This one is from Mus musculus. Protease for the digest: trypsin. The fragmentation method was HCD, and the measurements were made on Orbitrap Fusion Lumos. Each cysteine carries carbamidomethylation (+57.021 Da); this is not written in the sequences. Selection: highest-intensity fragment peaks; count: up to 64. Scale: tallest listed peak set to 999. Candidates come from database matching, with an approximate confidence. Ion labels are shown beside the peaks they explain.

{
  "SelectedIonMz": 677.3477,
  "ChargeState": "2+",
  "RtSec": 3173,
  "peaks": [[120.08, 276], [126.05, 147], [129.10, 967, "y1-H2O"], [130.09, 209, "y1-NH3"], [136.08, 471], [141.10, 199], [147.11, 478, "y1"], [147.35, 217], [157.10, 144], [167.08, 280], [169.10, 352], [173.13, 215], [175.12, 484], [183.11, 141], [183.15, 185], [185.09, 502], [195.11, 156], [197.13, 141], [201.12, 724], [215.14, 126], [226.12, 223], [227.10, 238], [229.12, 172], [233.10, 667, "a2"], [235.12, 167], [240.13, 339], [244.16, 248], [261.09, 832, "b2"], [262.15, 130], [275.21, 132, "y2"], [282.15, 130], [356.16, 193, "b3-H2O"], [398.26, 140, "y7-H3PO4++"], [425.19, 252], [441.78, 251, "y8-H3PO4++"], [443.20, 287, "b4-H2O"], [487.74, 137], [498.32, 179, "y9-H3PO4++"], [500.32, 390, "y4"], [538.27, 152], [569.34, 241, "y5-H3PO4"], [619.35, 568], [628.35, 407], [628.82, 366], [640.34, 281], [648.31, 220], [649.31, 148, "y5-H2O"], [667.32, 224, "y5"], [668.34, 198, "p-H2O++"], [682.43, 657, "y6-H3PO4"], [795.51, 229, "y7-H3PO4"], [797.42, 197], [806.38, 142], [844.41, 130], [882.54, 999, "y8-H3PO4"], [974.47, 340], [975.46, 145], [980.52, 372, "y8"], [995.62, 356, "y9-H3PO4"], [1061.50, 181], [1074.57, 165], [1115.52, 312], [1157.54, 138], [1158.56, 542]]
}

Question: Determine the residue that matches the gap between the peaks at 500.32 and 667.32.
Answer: The step is 167.00; serine (S) with phosphorylation has residue mass 167.00 and matches it.

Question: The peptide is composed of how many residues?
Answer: 11 residues long.

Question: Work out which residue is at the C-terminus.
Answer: The residue is lysine (K).

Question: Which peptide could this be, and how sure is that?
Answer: EMISLLS[Phospho]PQKK (prob. 0.99)

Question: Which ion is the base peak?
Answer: Ion y8-H3PO4 is the peak at m/z 882.54: the last 8 residues (SLLSPQKK), charge 1+ after loss of phosphoric acid.

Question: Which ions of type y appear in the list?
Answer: y1, y2, y4, y5 and y8.

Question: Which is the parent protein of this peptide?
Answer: Afadin- and alpha-actinin-binding protein (Ssx2ip, Q8VC66), residues 287 to 297.